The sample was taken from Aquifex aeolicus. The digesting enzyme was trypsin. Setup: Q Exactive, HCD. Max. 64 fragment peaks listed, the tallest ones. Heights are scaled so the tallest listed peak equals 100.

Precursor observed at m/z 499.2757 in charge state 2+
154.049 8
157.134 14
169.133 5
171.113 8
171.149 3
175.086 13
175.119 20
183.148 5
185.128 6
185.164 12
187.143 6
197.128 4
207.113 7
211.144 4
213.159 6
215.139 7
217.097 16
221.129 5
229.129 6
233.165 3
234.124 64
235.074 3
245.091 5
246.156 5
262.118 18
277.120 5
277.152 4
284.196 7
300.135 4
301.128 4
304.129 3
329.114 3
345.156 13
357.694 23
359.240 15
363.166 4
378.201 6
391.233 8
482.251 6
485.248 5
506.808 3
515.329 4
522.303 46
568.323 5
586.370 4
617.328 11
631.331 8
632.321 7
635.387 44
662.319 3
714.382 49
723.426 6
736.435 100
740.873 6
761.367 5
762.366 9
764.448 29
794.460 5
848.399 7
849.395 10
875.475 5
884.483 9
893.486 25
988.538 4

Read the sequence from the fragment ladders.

The neutral mass is 996.537 Da for the 2+ precursor at m/z 499.2757.

y series, read from the C-terminus, beginning at water plus a proton (19.018):
y1 175.119: +156.101 = R
y2 246.156: +71.037 = A
y3 359.240: +113.084 = L/I
y4 522.303: +163.063 = Y
y5 635.387: +113.084 = L/I
y6 736.435: +101.048 = T
Remainder from the last y ion to MH+: 261.11 = a gap that fits F + N (order open)

The b ladder begins at 1.007 (a proton) and is read from the N-terminus:
b2 262.118: +261.111 = a gap that fits F + N (order open)
b3 363.166: +101.048 = T

From these steps alone: (261.111 Da)TLYLAR. I and L are not distinguished.

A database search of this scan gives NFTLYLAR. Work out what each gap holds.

- NF: calculated 261.111, observed 261.111
Total: 996.539 Da calculated, 996.537 Da from the precursor.

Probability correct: 99%
Fragment matches:
157.134: internal LA-CO
175.119: y(1)
185.128: internal LA
187.143: internal TL-CO
197.128: internal TL-H2O
215.139: internal TL
229.129: y(2)-NH3
234.124: a(2)
245.091: b(2)-NH3
246.156: y(2)
262.118: b(2)
277.152: internal LY
345.156: b(3)-H2O
359.240: y(3)
363.166: b(3)
378.201: internal TLY
522.303: y(4)
635.387: y(5)
736.435: y(6)
Another precursor seems to contribute: VIAILGYGSQGHAHALNLR (4+), giving b(2) 213.159, b(3) 284.196, y(4) 515.329, y(5) 586.370, y(6) 723.426, y(7) 794.460, y(9) 988.538